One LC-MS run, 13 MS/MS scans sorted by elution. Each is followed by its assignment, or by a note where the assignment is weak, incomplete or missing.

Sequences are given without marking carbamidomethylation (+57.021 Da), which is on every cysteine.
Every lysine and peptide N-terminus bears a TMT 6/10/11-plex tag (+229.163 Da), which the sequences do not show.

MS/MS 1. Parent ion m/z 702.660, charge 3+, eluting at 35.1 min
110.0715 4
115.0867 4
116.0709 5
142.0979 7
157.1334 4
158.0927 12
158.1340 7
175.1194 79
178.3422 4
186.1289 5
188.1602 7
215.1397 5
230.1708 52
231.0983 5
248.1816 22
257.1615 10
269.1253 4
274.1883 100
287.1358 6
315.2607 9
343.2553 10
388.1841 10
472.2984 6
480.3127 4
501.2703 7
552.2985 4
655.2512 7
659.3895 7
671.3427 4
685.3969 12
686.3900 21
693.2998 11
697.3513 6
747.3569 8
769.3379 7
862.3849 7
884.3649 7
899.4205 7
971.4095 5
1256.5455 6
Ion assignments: y1-NH3+ = 158.0927 | y1+ = 175.1194 | whole tag = 230.1708 | y2-NH3+ = 257.1615 | y2+ = 274.1883 | a1+ = 315.2607 | b1+ = 343.2553 | b2+ = 472.2984 | int. KGD[+21.9819] = 552.2985 | y6+ = 693.2998 | b4+ = 747.3569 | b5+ = 862.3849
Candidate: IECDDKGDGSCDVR and a sodium ion in place of a proton (+21.982 Da), position not fixed by the fragments
Assignment confidence: 90%

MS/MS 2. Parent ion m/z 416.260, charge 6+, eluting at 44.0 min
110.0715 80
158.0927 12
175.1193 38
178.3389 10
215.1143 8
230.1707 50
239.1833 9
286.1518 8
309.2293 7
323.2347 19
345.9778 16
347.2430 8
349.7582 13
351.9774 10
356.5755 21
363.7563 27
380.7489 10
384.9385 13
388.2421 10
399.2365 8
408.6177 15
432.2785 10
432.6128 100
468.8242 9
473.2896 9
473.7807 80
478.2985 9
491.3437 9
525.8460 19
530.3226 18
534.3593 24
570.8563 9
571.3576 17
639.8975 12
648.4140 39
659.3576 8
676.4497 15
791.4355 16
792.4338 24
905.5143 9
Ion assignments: immonium H = 110.0715 | y1-NH3+ = 158.0927 | y1+ = 175.1193 | whole tag = 230.1707 | y3++ = 323.2347 | b5+++ = 356.5755 | b2-NH3++ = 363.7563 | y4++ = 380.7489 | b7+++ = 432.6128 | b4-NH3++ = 468.8242 | int. DK = 473.2896 | y6++ = 473.7807 | b8+++ = 478.2985 | b5-NH3++ = 525.8460 | y7++ = 530.3226 | b5++ = 534.3593 | b7-NH3++ = 639.8975 | b7++ = 648.4140 | int. GEDK = 659.3576
Candidate: RKPLNIDHLGEDKLR as its M+1 isotope
Assignment confidence: 98%
PTMs: only the fixed ones
Chemical formula: C102[13C]12H194N29[15N]3O29
Calculated monoisotopic mass: 2490.5003 Da
Share of listed intensity explained: 71%
Organism: Homo sapiens

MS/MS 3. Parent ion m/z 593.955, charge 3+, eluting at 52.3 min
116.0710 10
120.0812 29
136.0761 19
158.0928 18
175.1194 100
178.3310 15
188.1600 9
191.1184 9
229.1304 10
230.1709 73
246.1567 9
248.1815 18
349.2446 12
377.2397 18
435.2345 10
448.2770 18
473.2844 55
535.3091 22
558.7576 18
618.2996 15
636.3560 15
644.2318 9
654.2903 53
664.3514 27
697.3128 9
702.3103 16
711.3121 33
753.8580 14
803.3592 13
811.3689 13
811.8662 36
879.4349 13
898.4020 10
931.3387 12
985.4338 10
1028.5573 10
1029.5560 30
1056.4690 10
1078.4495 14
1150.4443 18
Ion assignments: immonium F = 120.0812 | immonium Y = 136.0761 | y1-NH3+ = 158.0928 | y1+ = 175.1194 | y2-NH3+ = 229.1304 | whole tag = 230.1709 | y2+ = 246.1567 | a1+ = 349.2446 | b1+ = 377.2397 | b2+ = 448.2770 | y4+ = 473.2844 | b3+ = 535.3091 | y10++ = 558.7576 | a4+ = 636.3560 | b4+ = 664.3514 | y13++ = 702.3103 | b7+ = 879.4349
Candidate: FASEASGYQDNIAR with a sodium ion in place of a proton (+21.982 Da); the site is not settled
Assignment confidence: 90%
Organism: Homo sapiens

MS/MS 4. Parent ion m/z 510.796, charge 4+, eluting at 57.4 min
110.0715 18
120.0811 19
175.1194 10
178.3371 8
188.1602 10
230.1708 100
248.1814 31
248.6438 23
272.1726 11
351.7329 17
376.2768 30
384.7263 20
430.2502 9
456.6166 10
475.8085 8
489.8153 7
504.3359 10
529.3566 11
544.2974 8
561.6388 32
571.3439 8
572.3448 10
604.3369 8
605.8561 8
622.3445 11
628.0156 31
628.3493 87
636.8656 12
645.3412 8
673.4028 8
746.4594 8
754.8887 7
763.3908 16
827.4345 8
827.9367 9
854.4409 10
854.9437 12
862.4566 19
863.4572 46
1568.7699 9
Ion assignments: whole tag = 230.1708 | y1+ = 376.2768 | y4++ = 384.7263 | b2+ = 430.2502 | y7+++ = 456.6166 | y2+ = 504.3359 | b3+ = 544.2974 | b6++ = 572.3448 | b7-NH3++ = 628.3493 | b7++ = 636.8656
Candidate: AENELKELEQK and a sodium ion in place of a proton (+21.982 Da), position not fixed by the fragments
Assignment confidence: 90%
Organism: Homo sapiens

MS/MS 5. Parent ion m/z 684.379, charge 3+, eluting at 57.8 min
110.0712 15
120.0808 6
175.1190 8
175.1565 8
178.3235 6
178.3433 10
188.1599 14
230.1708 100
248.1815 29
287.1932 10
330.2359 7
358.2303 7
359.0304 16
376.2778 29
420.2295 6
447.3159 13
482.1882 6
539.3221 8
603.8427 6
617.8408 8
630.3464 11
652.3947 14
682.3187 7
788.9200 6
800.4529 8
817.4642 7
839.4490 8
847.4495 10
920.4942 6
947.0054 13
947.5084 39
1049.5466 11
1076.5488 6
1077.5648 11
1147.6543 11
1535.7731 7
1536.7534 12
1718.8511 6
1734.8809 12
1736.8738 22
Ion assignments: whole tag = 230.1708 | b1+ = 287.1932 | a2+ = 330.2359 | b2+ = 358.2303 | y1+ = 376.2778 | y2+ = 447.3159 | b6+ = 630.3464 | b8+ = 800.4529 | y6+ = 817.4642 | y16++ = 847.4495 | y8-H2O+ = 1049.5466
Candidate: GAGTGGLGLAVEGPSEAK with a sodium ion in place of a proton (+21.982 Da) (unlocalised)
Assignment confidence: 40%

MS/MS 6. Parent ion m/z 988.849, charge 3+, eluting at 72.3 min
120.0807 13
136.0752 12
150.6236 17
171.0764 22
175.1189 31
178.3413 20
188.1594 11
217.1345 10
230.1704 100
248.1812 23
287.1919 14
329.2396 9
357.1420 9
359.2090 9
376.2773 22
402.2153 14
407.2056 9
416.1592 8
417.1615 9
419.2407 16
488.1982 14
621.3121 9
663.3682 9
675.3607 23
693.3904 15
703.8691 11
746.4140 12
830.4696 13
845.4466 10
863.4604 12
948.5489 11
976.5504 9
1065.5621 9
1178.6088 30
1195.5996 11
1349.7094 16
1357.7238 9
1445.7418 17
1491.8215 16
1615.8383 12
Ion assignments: immonium F = 120.0807 | int. P[+15.9949]G = 171.0764 | y1+ = 175.1189 | whole tag = 230.1704 | b1+ = 287.1919 | int. P[+15.9949]GAD = 357.1420 | y3-NH3+ = 402.2153 | y3+ = 419.2407 | y5+ = 663.3682 | b12++ = 675.3607 | b5-NH3+ = 693.3904 | b13++ = 703.8691 | b16++ = 845.4466 | b7-NH3+ = 863.4604 | b8-NH3+ = 976.5504 | y9+ = 1065.5621 | y10+ = 1178.6088 | b12+ = 1349.7094 | y13+ = 1445.7418 | y15+ = 1615.8383
Candidate: GPP[+15.9949]GRP[+15.9949]GLP[+15.9949]GADGLP[+15.9949]GPP[+15.9949]GTMLMLPFR
Assignment confidence: 35%

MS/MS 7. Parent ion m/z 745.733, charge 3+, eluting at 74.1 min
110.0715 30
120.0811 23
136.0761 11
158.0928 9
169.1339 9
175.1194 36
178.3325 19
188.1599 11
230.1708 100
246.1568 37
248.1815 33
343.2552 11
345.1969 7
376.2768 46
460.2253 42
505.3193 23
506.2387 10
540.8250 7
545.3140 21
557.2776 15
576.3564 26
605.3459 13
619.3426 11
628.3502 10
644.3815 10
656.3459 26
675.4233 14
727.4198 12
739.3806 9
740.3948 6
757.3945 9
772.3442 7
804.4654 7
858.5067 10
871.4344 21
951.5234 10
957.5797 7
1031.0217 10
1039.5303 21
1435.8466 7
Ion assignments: immonium F = 120.0811 | whole tag = 230.1708 | b1+ = 345.1969 | y1+ = 376.2768 | b2+ = 460.2253 | y2+ = 505.3193 | b3+ = 557.2776 | y3+ = 576.3564 | a4+ = 628.3502 | b4+ = 656.3459 | y4+ = 675.4233 | b5+ = 757.3945 | y5+ = 804.4654 | b6+ = 871.4344
Candidate: DDPVTNLNNAFEVAEK as its M+1 isotope
Assignment confidence: 90%
PTMs: only the fixed ones
Chemical formula: C92[13C]8H158N22[15N]2O33
Calculated monoisotopic mass: 2233.1632 Da
Share of listed intensity explained: 50%

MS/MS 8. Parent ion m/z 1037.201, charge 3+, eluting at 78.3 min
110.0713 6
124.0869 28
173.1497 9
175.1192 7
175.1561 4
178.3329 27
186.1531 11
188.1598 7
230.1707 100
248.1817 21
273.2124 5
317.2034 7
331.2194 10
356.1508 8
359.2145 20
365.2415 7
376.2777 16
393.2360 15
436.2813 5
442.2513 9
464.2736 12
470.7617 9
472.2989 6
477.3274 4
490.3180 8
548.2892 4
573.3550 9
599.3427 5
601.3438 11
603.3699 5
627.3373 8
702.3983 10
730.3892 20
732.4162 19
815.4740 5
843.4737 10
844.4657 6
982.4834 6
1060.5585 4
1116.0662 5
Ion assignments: whole tag = 230.1707 | a1+ = 331.2194 | b1+ = 359.2145 | y1+ = 376.2777 | b2+ = 472.2989 | y2+ = 490.3180 | a3+ = 573.3550 | b3+ = 601.3438 | y4-CH4SO+ = 702.3983 | b4+ = 730.3892 | a5+ = 815.4740 | b5+ = 843.4737 | y7-H2O+ = 1060.5585
Candidate: ELEEISERLEEAGGATSAQIEM[+15.9949]NK as its M+1 isotope
Assignment confidence: 40%

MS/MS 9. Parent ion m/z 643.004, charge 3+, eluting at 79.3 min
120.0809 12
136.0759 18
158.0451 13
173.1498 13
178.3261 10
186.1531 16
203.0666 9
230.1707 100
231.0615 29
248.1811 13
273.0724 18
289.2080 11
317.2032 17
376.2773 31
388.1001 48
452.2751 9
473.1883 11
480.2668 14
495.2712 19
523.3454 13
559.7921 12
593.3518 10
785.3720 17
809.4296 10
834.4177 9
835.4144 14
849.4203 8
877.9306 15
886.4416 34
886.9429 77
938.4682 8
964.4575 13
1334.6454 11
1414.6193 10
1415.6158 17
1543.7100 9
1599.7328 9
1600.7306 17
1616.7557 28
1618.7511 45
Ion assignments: immonium F = 120.0809 | immonium Y = 136.0759 | whole tag = 230.1707 | a1+ = 289.2080 | b1+ = 317.2032 | y1+ = 376.2773 | a2+ = 452.2751 | b2+ = 480.2668 | y6++ = 495.2712 | y2+ = 523.3454 | y7++ = 559.7921 | b3+ = 593.3518 | b5+ = 809.4296 | b6+ = 938.4682 | y9+ = 1334.6454
Candidate: SYLSEEMIAEFK with a sodium ion in place of a proton (+21.982 Da) (unlocalised)
Assignment confidence: 90%
Organism: Homo sapiens

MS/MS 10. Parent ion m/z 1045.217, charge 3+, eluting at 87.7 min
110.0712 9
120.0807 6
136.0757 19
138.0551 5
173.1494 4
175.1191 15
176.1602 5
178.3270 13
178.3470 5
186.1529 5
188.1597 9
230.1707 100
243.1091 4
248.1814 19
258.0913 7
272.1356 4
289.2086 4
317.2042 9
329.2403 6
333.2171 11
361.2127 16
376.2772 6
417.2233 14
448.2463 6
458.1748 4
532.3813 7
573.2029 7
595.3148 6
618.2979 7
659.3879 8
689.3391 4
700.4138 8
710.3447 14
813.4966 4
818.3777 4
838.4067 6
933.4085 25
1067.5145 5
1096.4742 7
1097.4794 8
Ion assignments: immonium F = 120.0807 | y1+ = 175.1191 | whole tag = 230.1707 | y2-NH3+ = 272.1356 | a1+ = 289.2086 | b1+ = 317.2042 | y3+ = 417.2233 | b2+ = 448.2463 | b3+ = 595.3148 | b4+ = 710.3447 | b5+ = 838.4067 | b7+ = 1067.5145
Candidate: SMFDQTQIQEFKEAFTVIDQNR
Assignment confidence: 85%
PTMs: only the fixed ones
Chemical formula: C133[13C]8H219N33[15N]2O43S
Calculated monoisotopic mass: 3132.5956 Da
Share of listed intensity explained: 44%
Organism: Homo sapiens

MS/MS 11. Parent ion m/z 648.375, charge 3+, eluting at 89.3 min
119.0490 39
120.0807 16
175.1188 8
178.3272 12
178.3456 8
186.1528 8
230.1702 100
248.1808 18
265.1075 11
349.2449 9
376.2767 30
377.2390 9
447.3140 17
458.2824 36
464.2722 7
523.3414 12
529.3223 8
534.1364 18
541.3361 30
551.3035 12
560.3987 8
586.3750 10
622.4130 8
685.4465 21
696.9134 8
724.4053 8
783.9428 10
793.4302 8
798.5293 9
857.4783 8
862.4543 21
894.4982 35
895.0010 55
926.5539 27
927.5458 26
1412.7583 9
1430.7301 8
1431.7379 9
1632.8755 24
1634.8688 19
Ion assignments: none
Candidate: unassigned

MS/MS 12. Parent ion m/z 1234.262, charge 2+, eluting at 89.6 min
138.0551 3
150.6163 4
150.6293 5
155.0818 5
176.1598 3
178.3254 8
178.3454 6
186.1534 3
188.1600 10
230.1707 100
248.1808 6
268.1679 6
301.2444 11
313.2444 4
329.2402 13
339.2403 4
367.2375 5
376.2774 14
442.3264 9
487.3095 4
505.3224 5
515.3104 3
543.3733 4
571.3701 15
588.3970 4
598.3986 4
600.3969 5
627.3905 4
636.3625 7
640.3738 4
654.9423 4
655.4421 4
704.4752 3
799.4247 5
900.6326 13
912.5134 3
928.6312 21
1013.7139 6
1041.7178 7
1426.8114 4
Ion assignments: whole tag = 230.1707 | int. LPG = 268.1679 | a1+ = 301.2444 | b1+ = 329.2402 | int. PGLV = 367.2375 | y1+ = 376.2774 | b2+ = 442.3264 | y2-H2O+ = 487.3095 | y2+ = 505.3224 | a3+ = 543.3733 | b3+ = 571.3701 | b7++ = 598.3986 | int. LEK = 600.3969 | int. PGLVFL = 627.3905 | y3+ = 636.3625 | b8++ = 654.9423 | b8++ M+1 = 655.4421 | b9++ = 704.4752 | y4+ = 799.4247 | a4+ = 900.6326 | y5+ = 912.5134 | b4+ = 928.6312 | a5+ = 1013.7139 | b5+ = 1041.7178
Candidate: VLEKLPGLVFLYMEK as its M+1 isotope
Assignment confidence: 99%
PTMs: only the fixed ones
Chemical formula: C110[13C]12H199N20[15N]3O27S
Calculated monoisotopic mass: 2465.4940 Da
Share of listed intensity explained: 78%
Organism: Homo sapiens

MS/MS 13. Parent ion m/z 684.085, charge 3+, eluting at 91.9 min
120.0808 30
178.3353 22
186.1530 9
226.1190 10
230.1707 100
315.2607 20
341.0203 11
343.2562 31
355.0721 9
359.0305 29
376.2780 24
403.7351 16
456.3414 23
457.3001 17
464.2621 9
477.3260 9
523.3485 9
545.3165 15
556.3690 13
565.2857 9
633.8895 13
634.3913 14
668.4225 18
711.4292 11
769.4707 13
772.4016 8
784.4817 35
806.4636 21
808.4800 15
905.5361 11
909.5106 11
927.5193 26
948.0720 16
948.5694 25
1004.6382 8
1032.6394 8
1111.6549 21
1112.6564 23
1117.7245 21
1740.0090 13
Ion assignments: immonium F = 120.0808 | whole tag = 230.1707 | a1+ = 315.2607 | b1+ = 343.2562 | y1+ = 376.2780 | b2+ = 457.3001 | y2+ = 477.3260 | b3+ = 556.3690 | y4+ = 711.4292 | b5+ = 806.4636 | y5+ = 808.4800 | y6+ = 905.5361 | a7+ = 1004.6382 | b7+ = 1032.6394
Candidate: INVLDLIIPPSFTK with a sodium ion in place of a proton (+21.982 Da); the site is not settled
Assignment confidence: 90%
Organism: Homo sapiens

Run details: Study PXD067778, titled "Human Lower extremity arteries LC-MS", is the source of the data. Biological source: Homo sapiens. The study screens proteins in lower extremity arteries from patients with type 2 diabetes and from non-diabetic controls to find therapeutic targets for diabetic vascular complications. Three diabetic and three control artery samples, obtained at amputation, were labelled with a 6-plex TMT and measured together in repeated injections. Recorded for this sample: material: lower extremity artery. enzyme=trypsin. Recorded with HCD fragmentation (instrument: TripleTOF 5600).